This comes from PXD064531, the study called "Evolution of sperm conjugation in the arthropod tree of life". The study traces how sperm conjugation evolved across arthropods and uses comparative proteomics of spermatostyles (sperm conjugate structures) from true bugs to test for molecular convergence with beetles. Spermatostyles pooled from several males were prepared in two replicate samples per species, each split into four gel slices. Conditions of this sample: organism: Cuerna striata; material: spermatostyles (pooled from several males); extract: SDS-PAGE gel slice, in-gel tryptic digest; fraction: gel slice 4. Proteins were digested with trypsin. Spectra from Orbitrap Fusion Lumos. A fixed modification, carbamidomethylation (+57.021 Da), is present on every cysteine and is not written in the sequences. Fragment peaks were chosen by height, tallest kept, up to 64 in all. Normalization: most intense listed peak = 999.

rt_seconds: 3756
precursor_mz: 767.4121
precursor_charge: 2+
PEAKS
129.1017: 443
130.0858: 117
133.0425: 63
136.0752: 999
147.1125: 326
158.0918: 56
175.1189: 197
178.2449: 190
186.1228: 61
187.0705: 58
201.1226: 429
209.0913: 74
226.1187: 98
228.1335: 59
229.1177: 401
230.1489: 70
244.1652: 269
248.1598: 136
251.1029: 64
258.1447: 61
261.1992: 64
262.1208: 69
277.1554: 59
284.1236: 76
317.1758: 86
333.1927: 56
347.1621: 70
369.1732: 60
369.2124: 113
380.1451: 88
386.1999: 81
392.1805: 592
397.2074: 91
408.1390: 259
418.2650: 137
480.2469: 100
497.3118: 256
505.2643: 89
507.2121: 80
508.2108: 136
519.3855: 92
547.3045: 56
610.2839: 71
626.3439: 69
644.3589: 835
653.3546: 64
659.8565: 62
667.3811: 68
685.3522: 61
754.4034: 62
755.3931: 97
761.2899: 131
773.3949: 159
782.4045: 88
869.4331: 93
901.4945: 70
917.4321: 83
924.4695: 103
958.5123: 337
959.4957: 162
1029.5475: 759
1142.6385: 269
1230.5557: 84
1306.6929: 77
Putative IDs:
- DLYIAGKEPEGLTK (99%)
Modified residues: none
Chemical formula: C69H112N16O23
Precursor error: +0.7 ppm
Matched intensity: 66%
Precursor neutral mass: 1532.810 Da
Residues whose order the peaks leave open: D1-L2, G11-L12
Annotated peaks: 136.08 -> imm. Y, 644.36 -> y6, 1029.55 -> y10, 392.18 -> b3, 129.10 -> y1-H2O, 201.12 -> a2, 229.12 -> b2, 958.51 -> y9, 147.11 -> y1, 1142.64 -> y11, 773.39 -> y7, 418.27 -> y4, 248.16 -> y2, 130.09 -> y1-NH3, 755.39 -> y7-H2O, 397.21 -> internal-PEGL, 505.26 -> b4, 386.20 -> internal-AGKE, 284.12 -> internal-PEG, 230.15 -> y2-H2O, 901.49 -> y8, 626.34 -> y6-H2O, 653.35 -> y12++, 258.14 -> internal-KE, 685.35 -> b13-H2O++, 186.12 -> internal-GK, 277.16 -> internal-LY, 187.07 -> internal-EG, 547.30 -> y5